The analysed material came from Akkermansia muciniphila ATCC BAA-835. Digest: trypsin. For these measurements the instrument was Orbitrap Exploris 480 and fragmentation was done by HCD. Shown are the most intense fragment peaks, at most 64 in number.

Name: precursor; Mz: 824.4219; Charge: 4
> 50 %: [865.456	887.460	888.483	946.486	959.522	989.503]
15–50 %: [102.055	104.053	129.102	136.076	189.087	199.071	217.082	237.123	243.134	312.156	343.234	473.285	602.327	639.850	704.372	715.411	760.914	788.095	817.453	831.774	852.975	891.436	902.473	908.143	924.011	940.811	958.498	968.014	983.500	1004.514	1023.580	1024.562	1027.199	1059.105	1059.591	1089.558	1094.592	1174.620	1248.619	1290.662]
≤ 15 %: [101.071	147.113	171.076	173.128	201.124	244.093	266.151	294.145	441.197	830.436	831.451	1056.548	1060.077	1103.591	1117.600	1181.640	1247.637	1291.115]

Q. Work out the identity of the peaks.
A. 473.285 is y4 | 602.327 is y5 | 715.411 is y6 | 830.436 is y7 | 887.460 is y8 | 958.498 is y9 | 1089.558 is y21++ | 217.082 is b2 | 891.436 is b7 | 1004.514 is b8 | 1117.600 is b9 | 1174.620 is b10 | 968.014 is b17++ | 1024.562 is b18++ | 1060.077 is b19++ | 1103.591 is b20++ | 1290.662 is b24++ | 902.473 is y17-H2O++ | 199.071 is b2-H2O | 1094.592 is b20-H2O++ | 189.087 is a2 | 244.093 is internal-AGD | 101.071 is imm Q | 102.055 is imm E | 104.053 is imm M | 136.076 is imm Y

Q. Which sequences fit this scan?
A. SEYIRNQILGIADN[Deamidated]FKALASMAGDIEQVAR [probable]

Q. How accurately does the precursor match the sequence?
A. The m/z calculates to 824.4251, so the error is -3.9 ppm.

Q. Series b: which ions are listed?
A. b2, b7, b8, b9, b10, b17, b18, b19, b20 and b24.